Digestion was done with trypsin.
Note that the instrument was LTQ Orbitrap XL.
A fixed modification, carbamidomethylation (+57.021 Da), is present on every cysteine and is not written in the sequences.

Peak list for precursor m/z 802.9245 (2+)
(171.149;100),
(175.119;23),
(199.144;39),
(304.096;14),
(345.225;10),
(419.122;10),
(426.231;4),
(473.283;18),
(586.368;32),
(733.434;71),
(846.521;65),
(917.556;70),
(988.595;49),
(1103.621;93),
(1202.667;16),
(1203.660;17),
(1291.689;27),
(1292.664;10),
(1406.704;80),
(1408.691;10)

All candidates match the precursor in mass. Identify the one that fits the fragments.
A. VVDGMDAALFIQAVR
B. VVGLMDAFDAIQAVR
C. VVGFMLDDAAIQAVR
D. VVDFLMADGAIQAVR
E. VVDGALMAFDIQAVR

It's A: VVDGMDAALFIQAVR. b and y ions matched in the spectrum: 12 for A, 6 for B, 6 for C, 7 for D and 7 for E.

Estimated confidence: confident
Annotated peaks:
a2	171.149
y1	175.119
b2	199.144
int(DGM)	304.096
y3	345.225
int(DGMD)	419.122
y4	473.283
y5	586.368
y6	733.434
y7	846.521
y8	917.556
y9	988.595
y10	1103.621
y12	1291.689
y13	1406.704